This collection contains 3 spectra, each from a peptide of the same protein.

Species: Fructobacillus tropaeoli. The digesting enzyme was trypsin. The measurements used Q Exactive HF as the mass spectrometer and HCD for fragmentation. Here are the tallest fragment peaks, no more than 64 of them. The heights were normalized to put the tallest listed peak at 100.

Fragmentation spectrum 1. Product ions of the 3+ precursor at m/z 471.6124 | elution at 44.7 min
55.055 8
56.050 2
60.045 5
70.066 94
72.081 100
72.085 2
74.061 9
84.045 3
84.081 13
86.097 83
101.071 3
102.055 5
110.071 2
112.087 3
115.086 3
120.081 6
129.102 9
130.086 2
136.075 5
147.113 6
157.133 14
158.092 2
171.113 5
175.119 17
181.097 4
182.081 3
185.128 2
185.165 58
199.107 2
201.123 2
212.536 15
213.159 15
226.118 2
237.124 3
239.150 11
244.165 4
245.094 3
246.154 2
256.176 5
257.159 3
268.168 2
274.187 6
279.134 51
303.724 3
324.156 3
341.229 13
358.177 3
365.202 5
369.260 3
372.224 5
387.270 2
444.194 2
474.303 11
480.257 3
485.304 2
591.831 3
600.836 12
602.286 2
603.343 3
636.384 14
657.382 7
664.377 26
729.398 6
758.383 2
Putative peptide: VLVRPSGTESIVR
Chance of being right: 99%
Fragment ions: {"immonium V": 72.081, "immonium P": 70.066, "immonium L/I": 86.097, "a2": 185.165, "y1": 175.119, "b2": 213.159, "y11 2+": 600.836, "y4": 474.303, "immonium T": 74.061, "y12 2+": 657.382, "y2": 274.187, "immonium E": 102.055, "y2-H2O": 256.176, "immonium S": 60.045, "immonium R-NH3": 112.087, "immonium E-H2O": 84.045, "y5": 603.343, "y3-H2O": 369.260, "y2-NH3": 257.159, "y11-H2O 2+": 591.831, "internal-SI": 201.123, "y1-NH3": 158.092, "y3": 387.270}

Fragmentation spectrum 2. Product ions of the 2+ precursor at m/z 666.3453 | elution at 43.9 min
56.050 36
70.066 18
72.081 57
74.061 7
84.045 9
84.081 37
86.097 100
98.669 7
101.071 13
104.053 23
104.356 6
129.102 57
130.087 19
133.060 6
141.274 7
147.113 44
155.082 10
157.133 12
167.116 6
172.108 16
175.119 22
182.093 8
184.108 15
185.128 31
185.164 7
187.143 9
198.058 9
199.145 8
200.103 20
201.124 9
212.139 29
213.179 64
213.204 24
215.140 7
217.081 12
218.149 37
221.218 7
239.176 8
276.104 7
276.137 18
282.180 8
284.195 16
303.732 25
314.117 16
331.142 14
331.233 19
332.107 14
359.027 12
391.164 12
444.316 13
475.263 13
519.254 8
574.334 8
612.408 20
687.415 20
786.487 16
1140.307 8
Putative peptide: QAMM[Oxidation]QNPALLAK
Chance of being right: 99%
Fragment ions: {"immonium L/I": 86.097, "y1-H2O": 129.102, "y1": 147.113, "immonium K-NH3": 84.081, "y2": 218.149, "immonium M": 104.053, "y6": 612.408, "b2": 200.103, "y1-NH3": 130.087, "y3": 331.233, "immonium P": 70.066, "b3-NH3": 314.117, "a2": 172.108, "b3": 331.142, "y4": 444.316, "a1": 101.071, "immonium Q-NH3": 84.045, "y2-NH3": 201.124, "internal-PAL": 282.180, "b2-H2O": 182.093}

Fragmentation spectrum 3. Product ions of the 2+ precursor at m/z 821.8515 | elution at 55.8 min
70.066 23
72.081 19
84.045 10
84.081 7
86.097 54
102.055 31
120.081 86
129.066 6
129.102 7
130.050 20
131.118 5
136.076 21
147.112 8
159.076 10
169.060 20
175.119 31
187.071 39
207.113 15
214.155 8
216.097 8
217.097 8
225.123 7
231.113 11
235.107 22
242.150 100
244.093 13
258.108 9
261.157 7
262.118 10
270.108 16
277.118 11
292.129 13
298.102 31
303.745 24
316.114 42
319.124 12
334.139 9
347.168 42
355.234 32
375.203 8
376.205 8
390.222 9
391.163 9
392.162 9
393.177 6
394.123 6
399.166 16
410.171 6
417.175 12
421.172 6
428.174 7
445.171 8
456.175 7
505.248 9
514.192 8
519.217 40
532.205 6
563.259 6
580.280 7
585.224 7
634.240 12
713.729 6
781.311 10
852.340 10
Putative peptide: EGEFSAGLAFDGDGDR
Chance of being right: 99%
Fragment ions: {"internal-AGL": 242.150, "immonium F": 120.081, "immonium L/I": 86.097, "b3": 316.114, "y3": 347.168, "y5": 519.217, "b2": 187.071, "a1": 102.055, "b3-H2O": 298.102, "y1": 175.119, "internal-FS": 235.107, "b2-H2O": 169.060, "internal-FS-CO": 207.113, "y6": 634.240, "internal-EF": 277.118, "y8": 852.340, "a2": 159.076, "y7": 781.311, "immonium E-H2O": 84.045, "internal-AFDG": 391.163, "internal-GEF": 334.139, "internal-FS-H2O": 217.097, "b4-H2O": 445.171, "internal-SAG": 216.097, "internal-AG": 129.066, "internal-GEFS": 421.172, "b5-H2O": 532.205}

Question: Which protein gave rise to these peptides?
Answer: Phosphoglucosamine mutase (glmM, A0A3F3H258).

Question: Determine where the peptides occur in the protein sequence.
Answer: EGEFSAGLAFDGDGDR (239-254), QAMMQNPALLAK (391-402), VLVRPSGTESIVR (416-428).

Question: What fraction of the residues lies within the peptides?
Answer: 41 of 454 amino acid residues (9%).